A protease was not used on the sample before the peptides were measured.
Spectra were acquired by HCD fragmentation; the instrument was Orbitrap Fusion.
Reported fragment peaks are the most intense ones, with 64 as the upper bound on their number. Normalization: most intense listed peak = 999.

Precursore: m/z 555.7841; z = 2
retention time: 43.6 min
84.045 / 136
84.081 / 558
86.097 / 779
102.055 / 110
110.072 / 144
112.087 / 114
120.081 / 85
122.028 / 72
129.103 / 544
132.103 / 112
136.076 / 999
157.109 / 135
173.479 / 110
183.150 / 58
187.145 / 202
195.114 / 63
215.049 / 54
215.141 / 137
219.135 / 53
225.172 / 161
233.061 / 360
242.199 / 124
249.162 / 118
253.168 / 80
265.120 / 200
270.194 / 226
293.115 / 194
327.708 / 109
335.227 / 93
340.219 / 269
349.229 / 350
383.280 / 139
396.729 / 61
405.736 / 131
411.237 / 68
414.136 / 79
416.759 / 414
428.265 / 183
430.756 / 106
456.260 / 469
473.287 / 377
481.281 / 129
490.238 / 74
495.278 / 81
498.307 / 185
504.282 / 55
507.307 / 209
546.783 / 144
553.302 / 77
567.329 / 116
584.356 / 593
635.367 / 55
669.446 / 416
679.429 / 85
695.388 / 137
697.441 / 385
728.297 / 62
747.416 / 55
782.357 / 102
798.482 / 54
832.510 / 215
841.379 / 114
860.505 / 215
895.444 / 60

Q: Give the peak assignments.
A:
| m/z | ion |
|---|---|
| 122.03 | y1 |
| 414.14 | y3 |
| 841.38 | y7 |
| 270.19 | b2 |
| 456.26 | b4 |
| 584.36 | b5 |
| 697.44 | b6 |
| 860.51 | b7 |
| 430.76 | b7²⁺ |
| 495.28 | b8²⁺ |
| 233.06 | y2-H2O |
| 253.17 | b2-NH3 |
| 567.33 | b5-NH3 |
| 679.43 | b6-H2O |
| 340.22 | b6-H2O²⁺ |
| 242.20 | a2 |
| 428.27 | a4 |
| 669.45 | a6 |
| 832.51 | a7 |
| 546.78 | precursor-H2O²⁺ |
| 265.12 | YE-CO internal |
| 293.12 | YE internal |
| 84.05 | imm(E-H2O) |
| 84.08 | imm(K-NH3) |
| 86.10 | imm(L/I) |
| 102.06 | imm(E) |
| 112.09 | imm(R-NH3) |
| 136.08 | imm(Y) |

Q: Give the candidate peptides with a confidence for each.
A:
1. RLGEKLYEC 99%

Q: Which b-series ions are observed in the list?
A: b2, b4, b5, b6, b7 and b8.

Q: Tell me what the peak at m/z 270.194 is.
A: At m/z 270.194: b2, corresponding to the first 2 residues (RL), charge 1+.